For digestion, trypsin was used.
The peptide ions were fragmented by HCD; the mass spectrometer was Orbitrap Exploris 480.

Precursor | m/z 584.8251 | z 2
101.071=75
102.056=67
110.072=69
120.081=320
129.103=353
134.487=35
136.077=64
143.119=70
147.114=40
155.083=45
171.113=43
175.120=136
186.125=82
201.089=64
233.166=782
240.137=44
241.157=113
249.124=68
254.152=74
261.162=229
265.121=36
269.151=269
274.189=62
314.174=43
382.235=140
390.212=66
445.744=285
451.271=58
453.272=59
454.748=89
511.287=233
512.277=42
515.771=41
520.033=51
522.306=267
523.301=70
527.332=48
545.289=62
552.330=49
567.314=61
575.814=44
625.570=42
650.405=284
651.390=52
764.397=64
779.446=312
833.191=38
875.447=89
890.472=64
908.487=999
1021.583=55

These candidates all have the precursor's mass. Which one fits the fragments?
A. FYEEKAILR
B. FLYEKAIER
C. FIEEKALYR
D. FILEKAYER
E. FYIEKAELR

Answer: C
Matches among the b and y ions: 3 for A, 6 for B, 10 for C, 6 for D and 3 for E.

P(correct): 99%
Identified fragments: 908.487: y(7) | 233.166: a(2) | 120.081: immonium F | 779.446: y(6) | 445.744: y(7)-H2O++ | 650.405: y(5) | 522.306: y(4) | 511.287: y(8)++ | 261.162: b(2) | 175.120: y(1) | 454.748: y(7)++ | 102.056: immonium E | 390.212: b(3) | 136.077: immonium Y | 890.472: y(7)-H2O | 451.271: y(3) | 1021.583: y(8) | 575.814: prec-H2O++